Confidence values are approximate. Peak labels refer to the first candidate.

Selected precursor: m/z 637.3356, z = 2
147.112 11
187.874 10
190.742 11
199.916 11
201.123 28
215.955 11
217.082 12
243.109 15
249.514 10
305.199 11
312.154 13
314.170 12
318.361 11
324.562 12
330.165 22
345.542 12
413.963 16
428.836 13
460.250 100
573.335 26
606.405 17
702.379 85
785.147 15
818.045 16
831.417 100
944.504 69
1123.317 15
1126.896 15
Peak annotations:
460.250 y(4)
573.335 y(5)
702.379 y(6)
831.417 y(7)
944.504 y(8)
201.123 b(2)
330.165 b(3)
312.154 b(3)-18
217.082 internal SE
Shortlist:
* LSELEELPSTR (secure, 99%)
PTMs: none
Molecular formula: C54H92N14O21
Calculated mass: 1272.6561 Da
Explained intensity: 65%
Measured neutral mass: 1272.657 Da
Residues whose order the peaks leave open: L1-S2, P8-R11

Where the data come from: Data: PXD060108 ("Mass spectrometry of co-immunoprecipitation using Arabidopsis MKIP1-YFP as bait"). Species of origin: Arabidopsis thaliana. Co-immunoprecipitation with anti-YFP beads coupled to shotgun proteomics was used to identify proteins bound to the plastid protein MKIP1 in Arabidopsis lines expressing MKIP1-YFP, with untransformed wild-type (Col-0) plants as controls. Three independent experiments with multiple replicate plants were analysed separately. The sample: strain: Col-0; extract: anti-YFP co-immunoprecipitate. The peptides come from proteins digested with trypsin. Data were collected on Q Exactive. Fragment peaks have been charge-reduced to 1+ wherever their charge could be determined.